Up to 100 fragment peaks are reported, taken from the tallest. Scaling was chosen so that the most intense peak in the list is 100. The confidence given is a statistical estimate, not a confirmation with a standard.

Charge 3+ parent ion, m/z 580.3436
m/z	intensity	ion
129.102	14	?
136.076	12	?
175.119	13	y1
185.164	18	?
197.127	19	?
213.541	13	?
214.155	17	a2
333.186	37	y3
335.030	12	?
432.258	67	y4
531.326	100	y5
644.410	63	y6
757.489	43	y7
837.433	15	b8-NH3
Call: QLANKLDAQLIVVGTR (prob. 90%)
Modifications: none | Monoisotopic mass: 1738.0101 Da | Precursor mass error: -0.7 ppm | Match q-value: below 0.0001 | Precursor neutral mass: 1738.009 Da | Order not shown by the fragments: Q1-Q9, G14-T15

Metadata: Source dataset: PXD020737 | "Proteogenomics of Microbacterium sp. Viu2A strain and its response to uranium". Species: Microbacterium sp. The sample: strain: Viu2A. Peptides were produced with trypsin as the protease. What were the spectra measured on? Q Exactive HF.